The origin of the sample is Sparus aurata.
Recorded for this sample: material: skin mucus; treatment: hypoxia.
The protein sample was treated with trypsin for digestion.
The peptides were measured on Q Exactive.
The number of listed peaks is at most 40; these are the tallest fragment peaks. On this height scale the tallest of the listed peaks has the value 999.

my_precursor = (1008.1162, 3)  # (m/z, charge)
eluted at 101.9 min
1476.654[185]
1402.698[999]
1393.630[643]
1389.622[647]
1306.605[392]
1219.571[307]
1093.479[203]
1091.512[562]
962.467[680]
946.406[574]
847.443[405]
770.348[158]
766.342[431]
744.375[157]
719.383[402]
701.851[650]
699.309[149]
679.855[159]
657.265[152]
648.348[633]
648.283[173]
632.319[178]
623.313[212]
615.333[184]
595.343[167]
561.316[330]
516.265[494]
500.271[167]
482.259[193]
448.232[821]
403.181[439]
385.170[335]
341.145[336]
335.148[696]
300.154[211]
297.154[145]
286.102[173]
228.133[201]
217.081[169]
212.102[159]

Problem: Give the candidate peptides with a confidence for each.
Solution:
  NLPNEMANETAESEVSSQEDQASIIC[Carbamidomethyl]R: 99%

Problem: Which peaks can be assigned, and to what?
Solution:
- 212.102: internal PN
- 217.081: internal ES
- 228.133: b2
- 335.148: y2
- 341.145: internal PNE
- 403.181: internal SEVS
- 448.232: y3
- 561.316: y4
- 648.348: y5
- 657.265: internal PNEMAN
- 699.309: b6
- 719.383: y6
- 770.348: b7
- 847.443: y7
- 962.467: y8
- 1091.512: y9
- 1219.571: y10
- 1306.605: y11
- 1393.630: y12
Apparently also in the isolation window: GEHTQNVPLSVTLATSPAQFPNSPDSSDK (3+), giving y6 648.283, b7 766.342, y9 946.406, y10 1093.479, y13 1389.622, y14 1476.654